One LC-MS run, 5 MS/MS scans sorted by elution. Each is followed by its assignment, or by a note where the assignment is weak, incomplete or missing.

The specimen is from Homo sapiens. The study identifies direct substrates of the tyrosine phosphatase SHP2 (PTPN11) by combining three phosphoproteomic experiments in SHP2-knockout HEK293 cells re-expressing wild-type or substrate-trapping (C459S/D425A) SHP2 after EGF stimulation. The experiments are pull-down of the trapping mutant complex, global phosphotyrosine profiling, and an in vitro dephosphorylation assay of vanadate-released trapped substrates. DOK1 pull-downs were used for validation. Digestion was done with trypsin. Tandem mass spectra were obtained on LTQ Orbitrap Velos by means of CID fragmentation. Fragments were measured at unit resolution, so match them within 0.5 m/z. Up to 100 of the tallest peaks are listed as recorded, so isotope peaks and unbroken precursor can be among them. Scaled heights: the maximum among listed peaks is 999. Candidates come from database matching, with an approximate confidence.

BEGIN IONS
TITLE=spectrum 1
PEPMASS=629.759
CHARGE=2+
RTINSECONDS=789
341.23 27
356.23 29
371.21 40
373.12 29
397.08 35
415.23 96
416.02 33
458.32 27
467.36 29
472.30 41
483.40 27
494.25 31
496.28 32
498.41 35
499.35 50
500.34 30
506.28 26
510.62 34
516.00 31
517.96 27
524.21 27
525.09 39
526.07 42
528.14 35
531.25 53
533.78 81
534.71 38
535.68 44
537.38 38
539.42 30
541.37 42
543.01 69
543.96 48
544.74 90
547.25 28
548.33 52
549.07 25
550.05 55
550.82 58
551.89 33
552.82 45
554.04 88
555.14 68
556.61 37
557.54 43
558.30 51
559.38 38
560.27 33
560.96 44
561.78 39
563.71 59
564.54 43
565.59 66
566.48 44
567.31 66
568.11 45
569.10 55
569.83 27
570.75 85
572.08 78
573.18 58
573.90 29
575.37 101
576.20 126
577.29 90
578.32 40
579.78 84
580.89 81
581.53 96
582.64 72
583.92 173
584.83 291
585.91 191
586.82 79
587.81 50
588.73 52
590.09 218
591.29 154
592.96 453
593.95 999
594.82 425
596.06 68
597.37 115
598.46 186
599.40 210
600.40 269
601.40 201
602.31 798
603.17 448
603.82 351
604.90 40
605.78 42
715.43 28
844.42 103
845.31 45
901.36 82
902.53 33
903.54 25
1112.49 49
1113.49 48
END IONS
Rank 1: GREEY[+79.9663]EGPNK
Reliability: probable, 90%
Residues whose order the peaks leave open: G1-E4, P8-N9
Peak identities: 415.23: y(4) | 472.30: b(4) | 715.43: b(5) | 844.42: b(6) | 845.31: b(6) 13C | 901.36: b(7) | 902.53: b(7) 13C | 1112.49: b(9)

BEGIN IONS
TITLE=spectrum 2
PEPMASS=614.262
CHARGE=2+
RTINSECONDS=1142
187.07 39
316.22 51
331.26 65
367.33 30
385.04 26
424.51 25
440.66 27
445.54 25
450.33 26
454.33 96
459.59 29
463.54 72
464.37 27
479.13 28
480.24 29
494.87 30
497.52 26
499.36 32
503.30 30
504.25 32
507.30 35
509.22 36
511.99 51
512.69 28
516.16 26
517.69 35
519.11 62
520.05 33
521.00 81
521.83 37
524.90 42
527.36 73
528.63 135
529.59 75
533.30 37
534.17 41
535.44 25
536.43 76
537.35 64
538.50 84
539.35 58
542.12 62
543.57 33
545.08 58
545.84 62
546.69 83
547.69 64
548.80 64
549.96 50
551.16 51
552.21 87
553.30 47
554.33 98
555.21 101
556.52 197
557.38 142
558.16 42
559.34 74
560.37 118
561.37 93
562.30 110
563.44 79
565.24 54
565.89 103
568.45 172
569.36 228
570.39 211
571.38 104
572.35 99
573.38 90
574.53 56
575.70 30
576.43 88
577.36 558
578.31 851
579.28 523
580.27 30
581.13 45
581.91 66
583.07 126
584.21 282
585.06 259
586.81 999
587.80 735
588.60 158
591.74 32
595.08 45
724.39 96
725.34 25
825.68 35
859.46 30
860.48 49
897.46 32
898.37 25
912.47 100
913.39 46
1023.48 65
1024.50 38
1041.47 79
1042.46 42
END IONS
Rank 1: SVESTS[+79.9663]PEPSK
Reliability: favoured, 70%
Also possible: SVES[+79.9663]TSPEPSK - outside chance, 10%; SVEST[+79.9663]SPEPSK - outside chance, 10%
These differ only in where the modification sits.
Peak identities, taking the likeliest candidate: 187.07: b(2) | 316.22: b(3) | 331.26: y(3) | 504.25: b(5) | 724.39: y(6) | 725.34: y(6) 13C | 897.46: b(8) | 912.47: y(8) | 913.39: y(8) 13C | 1023.48: y(9)-H2O | 1041.47: y(9)

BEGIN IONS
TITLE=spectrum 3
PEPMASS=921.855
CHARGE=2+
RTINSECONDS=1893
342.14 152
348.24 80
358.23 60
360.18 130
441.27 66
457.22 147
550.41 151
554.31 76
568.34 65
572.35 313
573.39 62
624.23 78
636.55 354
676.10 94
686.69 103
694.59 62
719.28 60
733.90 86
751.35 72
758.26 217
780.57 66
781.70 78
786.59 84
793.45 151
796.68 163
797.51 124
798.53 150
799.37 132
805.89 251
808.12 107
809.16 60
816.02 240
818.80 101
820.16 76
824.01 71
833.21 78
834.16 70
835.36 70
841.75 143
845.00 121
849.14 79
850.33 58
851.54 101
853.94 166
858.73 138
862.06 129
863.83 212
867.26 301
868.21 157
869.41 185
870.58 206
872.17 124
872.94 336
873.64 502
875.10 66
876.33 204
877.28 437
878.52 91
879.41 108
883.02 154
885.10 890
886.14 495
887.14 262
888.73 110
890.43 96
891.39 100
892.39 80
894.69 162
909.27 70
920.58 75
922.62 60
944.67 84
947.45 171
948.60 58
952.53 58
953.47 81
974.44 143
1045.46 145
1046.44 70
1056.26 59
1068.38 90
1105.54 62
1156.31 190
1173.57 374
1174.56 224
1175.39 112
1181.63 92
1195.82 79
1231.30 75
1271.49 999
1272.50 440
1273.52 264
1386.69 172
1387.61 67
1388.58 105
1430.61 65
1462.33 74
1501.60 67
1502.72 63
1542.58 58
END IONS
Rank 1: VLEDDPEAT[+79.9663]Y[+79.9663]TTSGGK
Reliability: uncertain, 50%
Also possible: VLEDDPEATY[+79.9663]TT[+79.9663]SGGK - outside chance, 20%; VLEDDPEATY[+79.9663]T[+79.9663]TSGGK - outside chance, 15%; VLEDDPEATY[+79.9663]TTS[+79.9663]GGK - outside chance, 5%
These differ only in where the modification sits.
Peak identities, taking the likeliest candidate: 342.14: b(3) | 348.24: y(4) | 457.22: b(4) | 550.41: y(6) | 554.31: b(5)-H2O | 572.35: b(5) | 573.39: b(5) 13C | 636.55: y(11)++ | 751.35: y(13)++ | 780.57: b(7)-H2O | 793.45: y(7) | 798.53: b(7) | 816.02: y(14)++ | 851.54: b(8)-H2O | 869.41: b(8) | 872.94: precursor-H3PO4++ | 876.33: y(8)-H3PO4 | 947.45: y(9)-H3PO4 | 948.60: y(9)-H3PO4 13C | 952.53: b(9)-H3PO4 | 974.44: y(8) | 1045.46: y(9) | 1046.44: y(9) 13C | 1173.57: y(11)-H3PO4 | 1271.49: y(11) | 1272.50: y(11) 13C | 1386.69: y(12) | 1387.61: y(12) 13C | 1501.60: y(13) | 1502.72: y(13) 13C

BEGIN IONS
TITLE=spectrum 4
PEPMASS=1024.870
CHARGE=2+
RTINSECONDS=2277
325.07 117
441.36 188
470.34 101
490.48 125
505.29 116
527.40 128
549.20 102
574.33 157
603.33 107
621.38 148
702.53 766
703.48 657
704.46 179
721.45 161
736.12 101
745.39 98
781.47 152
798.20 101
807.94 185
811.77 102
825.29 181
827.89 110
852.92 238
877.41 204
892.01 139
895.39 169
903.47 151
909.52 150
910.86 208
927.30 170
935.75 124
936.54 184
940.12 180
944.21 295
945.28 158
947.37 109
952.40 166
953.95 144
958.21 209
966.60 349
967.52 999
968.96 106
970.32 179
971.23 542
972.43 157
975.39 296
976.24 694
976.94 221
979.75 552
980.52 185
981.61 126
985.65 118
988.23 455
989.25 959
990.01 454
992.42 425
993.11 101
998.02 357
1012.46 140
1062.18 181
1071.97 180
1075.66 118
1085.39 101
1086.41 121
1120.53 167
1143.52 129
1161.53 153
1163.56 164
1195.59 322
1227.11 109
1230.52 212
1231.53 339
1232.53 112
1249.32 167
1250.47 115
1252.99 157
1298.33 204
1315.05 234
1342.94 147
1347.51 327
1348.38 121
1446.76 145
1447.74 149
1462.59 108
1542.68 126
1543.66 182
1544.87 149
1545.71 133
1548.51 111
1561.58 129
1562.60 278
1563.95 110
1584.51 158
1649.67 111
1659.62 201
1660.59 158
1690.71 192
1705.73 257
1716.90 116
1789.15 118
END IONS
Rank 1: M[+15.9949]LEDSES[+79.9663]SY[+79.9663]EPDELTK
Reliability: uncertain, 60%
Also possible: M[+15.9949]LEDSESS[+79.9663]Y[+79.9663]EPDELTK - outside chance, 30%
These differ only in where the modification sits.
Peak identities, taking the likeliest candidate: 490.48: y(4) | 505.29: b(4) | 574.33: b(5)-H2O | 702.53: y(6) | 721.45: b(6) | 877.41: b(8)-H3PO4 | 975.39: b(8) | 976.24: precursor-H3PO4++ | 1120.53: b(9)-H3PO4 | 1143.52: y(9)-H2O | 1161.53: y(9) | 1230.52: y(10)-H3PO4 | 1347.51: b(10) | 1348.38: b(10) 13C | 1446.76: y(12)-H3PO4 | 1447.74: y(12)-H3PO4 13C | 1561.58: y(13)-H3PO4 | 1659.62: y(13) | 1660.59: y(13) 13C | 1690.71: y(14)-H3PO4

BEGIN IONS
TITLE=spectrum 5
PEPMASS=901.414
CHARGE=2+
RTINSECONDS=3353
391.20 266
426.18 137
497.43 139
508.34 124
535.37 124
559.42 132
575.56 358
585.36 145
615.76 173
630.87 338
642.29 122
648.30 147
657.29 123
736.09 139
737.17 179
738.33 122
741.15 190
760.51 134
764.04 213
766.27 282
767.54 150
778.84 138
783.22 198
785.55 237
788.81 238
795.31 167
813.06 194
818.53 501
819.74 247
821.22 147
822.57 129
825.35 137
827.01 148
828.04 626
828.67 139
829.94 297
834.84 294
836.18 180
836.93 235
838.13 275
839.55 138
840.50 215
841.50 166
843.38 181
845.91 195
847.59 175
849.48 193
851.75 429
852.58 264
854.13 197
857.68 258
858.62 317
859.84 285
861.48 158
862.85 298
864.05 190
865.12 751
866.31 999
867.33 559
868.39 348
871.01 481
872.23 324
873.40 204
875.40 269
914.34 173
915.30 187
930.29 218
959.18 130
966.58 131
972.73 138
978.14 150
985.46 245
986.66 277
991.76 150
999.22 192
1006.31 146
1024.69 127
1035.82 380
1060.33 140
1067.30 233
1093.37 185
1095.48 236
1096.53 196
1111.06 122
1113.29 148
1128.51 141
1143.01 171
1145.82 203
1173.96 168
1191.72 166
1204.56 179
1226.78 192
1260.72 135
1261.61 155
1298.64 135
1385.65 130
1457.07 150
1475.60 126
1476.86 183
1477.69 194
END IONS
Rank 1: LNVSQDDVLY[+79.9663]ALKDE
Reliability: probable, 90%
Also possible: LNVS[+79.9663]QDDVLYALKDE - outside chance, 5%
These differ only in where the modification sits.
Residues whose order the peaks leave open: L1-V3, S4-Q5, D7-L9, K13-D14
Peak identities, taking the likeliest candidate: 391.20: y(3) | 575.56: y(5) | 630.87: y(10)++ | 657.29: b(6) | 818.53: y(6) | 828.04: b(14)++ | 966.58: b(9)-H2O | 1260.72: y(10) | 1298.64: b(11) | 1475.60: y(12)